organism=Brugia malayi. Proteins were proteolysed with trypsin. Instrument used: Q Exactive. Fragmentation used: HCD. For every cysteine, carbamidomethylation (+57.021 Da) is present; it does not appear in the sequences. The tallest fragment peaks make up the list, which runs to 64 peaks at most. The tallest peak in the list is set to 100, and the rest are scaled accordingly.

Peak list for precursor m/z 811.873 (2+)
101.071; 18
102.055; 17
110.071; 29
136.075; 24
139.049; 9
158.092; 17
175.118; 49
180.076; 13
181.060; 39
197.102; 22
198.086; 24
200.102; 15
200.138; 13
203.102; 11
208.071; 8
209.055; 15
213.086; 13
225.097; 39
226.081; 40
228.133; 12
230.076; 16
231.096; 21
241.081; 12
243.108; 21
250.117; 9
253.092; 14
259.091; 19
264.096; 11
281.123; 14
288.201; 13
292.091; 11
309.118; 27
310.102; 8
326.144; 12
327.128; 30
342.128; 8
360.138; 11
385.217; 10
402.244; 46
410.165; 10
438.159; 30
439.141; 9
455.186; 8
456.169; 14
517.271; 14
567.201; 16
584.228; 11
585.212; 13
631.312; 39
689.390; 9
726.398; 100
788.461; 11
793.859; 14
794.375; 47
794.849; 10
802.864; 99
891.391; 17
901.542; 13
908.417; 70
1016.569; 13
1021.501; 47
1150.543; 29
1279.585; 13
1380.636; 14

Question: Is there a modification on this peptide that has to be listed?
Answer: No.

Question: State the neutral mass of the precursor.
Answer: The expression (m/z − 1.00728) × 2 evaluates to 1621.731 Da.

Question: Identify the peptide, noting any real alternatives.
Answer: QNTEELNYNDNLR
How sure: 99%

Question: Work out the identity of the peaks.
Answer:
- a1+, 101.071
- imm. E, 102.055
- imm. Y, 136.075
- y1-NH3+, 158.092
- y1+, 175.118
- internal-LN-CO, 200.138
- internal-TE-CO, 203.102
- internal-TE-H2O, 213.086
- b2-H2O+, 225.097
- b2-NH3+, 226.081
- internal-LN, 228.133
- internal-ND, 230.076
- internal-TE, 231.096
- internal-EE-H2O, 241.081
- b2+, 243.108
- internal-EE, 259.091
- y2+, 288.201
- b3-H2O+, 326.144
- b3-NH3+, 327.128
- internal-TEE-H2O, 342.128
- internal-TEE, 360.138
- y3-NH3+, 385.217
- y3+, 402.244
- b4-H2O+, 455.186
- b4-NH3+, 456.169
- y4+, 517.271
- b5-H2O+, 584.228
- b5-NH3+, 585.212
- y5+, 631.312
- y6+, 794.375
- parent-H2O++, 802.864
- y7-NH3+, 891.391
- y7+, 908.417
- y8+, 1021.501
- y9+, 1150.543
- y10+, 1279.585
- y11+, 1380.636

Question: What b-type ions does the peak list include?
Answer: b2.

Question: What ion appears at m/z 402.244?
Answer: Ion: y3+. m/z: 402.244. Corresponds to the last 3 residues (NLR), charge 1+.